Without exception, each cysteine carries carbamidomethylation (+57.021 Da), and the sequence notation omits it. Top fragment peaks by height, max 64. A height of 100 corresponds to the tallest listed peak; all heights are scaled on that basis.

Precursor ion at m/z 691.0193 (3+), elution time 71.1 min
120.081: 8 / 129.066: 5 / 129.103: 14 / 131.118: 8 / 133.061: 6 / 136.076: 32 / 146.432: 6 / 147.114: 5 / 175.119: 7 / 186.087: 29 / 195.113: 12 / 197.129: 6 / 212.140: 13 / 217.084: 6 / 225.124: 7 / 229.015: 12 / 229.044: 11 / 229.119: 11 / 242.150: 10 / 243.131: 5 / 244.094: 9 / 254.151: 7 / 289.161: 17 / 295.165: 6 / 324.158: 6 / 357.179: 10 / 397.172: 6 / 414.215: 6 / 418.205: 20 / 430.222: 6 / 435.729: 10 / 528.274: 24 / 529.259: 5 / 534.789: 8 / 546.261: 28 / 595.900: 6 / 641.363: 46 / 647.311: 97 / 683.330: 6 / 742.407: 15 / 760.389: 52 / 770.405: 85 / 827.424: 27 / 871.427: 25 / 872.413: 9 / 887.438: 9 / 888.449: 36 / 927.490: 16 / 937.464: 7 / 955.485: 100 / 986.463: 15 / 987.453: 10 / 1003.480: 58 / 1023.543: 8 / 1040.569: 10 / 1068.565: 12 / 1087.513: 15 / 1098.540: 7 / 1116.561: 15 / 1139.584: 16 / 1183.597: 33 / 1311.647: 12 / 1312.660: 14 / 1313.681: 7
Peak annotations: 175.119 = y1, 289.161 = y2, 418.205 = y3, 546.261 = y4, 647.311 = y5, 324.158 = y5^2, 760.389 = y6, 888.449 = y7, 1003.480 = y8, 1116.561 = y9, 528.274 = b4, 641.363 = b5, 770.405 = b6, 827.424 = b7, 414.215 = b7^2, 955.485 = b8, 1068.565 = b9, 534.789 = b9^2, 1183.597 = b10, 1311.647 = b11, 871.427 = y7-NH3, 435.729 = y7-H2O^2, 986.463 = y8-NH3, 1098.540 = y9-H2O, 937.464 = b8-H2O, 742.407 = a6, 927.490 = a8, 1040.569 = a9, 186.087 = int. GQ, 225.124 = int. IE-H2O, 229.119 = int. LD, 242.150 = int. QL, 243.131 = int. IE, 244.094 = int. DQ, 357.179 = int. QLD, 1312.660 = b11 M+1
Possible sequences: {"RIEELEGQLDQLTQENR": "secure"}
Elemental formula: C85H143N27O33
Monoisotopic mass: 2070.0342 Da
Intensity explained: 77%
Bond coverage: 13 of 16
Observed mass: 2070.036 Da

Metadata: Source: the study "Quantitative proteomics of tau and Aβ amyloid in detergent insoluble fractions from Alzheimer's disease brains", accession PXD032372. Sample: Homo sapiens. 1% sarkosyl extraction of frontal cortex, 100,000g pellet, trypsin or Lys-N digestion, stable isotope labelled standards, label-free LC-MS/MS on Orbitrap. Recorded for this sample: material: frontal cortex; clinical group: Alzheimer's disease. The digest was prepared with trypsin. For these measurements the instrument was Orbitrap Eclipse and fragmentation was done by HCD.